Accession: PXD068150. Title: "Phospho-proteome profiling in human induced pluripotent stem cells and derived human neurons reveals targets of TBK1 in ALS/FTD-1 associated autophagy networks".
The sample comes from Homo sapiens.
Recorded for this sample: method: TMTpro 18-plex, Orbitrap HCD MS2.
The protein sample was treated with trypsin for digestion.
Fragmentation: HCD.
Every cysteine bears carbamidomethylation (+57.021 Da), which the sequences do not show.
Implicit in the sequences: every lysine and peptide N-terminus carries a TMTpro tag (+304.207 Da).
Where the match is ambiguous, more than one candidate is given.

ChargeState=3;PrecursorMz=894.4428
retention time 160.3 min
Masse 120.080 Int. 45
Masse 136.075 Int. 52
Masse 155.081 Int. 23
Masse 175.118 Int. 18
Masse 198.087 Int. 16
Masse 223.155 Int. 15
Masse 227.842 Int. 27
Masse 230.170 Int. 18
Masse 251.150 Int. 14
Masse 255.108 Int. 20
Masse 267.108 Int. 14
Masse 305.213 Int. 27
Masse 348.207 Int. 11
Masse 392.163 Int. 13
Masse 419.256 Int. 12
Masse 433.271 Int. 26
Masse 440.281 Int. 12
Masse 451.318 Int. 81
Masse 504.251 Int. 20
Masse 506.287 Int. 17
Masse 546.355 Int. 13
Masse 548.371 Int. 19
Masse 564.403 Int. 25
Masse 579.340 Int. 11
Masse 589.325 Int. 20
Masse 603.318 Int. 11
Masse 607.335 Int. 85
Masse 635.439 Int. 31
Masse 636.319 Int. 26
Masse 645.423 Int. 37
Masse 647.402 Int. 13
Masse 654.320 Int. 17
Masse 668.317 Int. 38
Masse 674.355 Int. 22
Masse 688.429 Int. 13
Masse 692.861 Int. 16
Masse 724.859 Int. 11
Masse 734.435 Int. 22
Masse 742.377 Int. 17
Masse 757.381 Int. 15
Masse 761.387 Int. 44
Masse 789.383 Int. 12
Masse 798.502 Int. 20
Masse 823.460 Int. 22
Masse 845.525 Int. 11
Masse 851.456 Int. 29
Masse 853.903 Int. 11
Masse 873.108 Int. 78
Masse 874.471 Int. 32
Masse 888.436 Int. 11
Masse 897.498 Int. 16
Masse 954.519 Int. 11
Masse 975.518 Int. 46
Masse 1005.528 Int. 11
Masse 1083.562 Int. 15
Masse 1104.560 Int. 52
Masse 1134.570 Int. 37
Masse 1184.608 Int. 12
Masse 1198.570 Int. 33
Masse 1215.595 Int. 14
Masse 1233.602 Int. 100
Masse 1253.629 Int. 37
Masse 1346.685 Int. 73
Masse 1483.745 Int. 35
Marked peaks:
120.080  immonium F
175.118  y1
223.155  int HL-CO
251.150  int HL
267.108  int EH
305.213  intact tag
392.163  int PFM(ox)
419.256  b1
504.251  y4
506.287  b2
579.340  a3
589.325  b3-H2O
603.318  y5
607.335  b3
668.317  b9²⁺
674.355  y6
724.859  b10²⁺
742.377  y13²⁺
761.387  y7
789.383  b11²⁺
823.460  a5
851.456  b5
853.903  b12²⁺
873.108  parent-CH4SO³⁺
874.471  y8
888.436  parent-H2O³⁺
975.518  y9
1005.528  b7-CH4SO
1104.560  y10
1134.570  b8-CH4SO
1198.570  b8
1215.595  y11-H2O
1233.602  y11
1346.685  y12
1483.745  y13
Top hit: NSTPFM(ox)AEHLEETLSAVTNNR
Assignment confidence: high
Close rivals: none found
Mods: oxidation on M6 | Chemical formula: C107[13C]7H182N30[15N]2O40S | Calculated mass: 2680.3087 Da | Precursor mass error: -0.8 ppm | Matched intensity: 62% | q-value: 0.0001 | Neutral mass: 2680.307 Da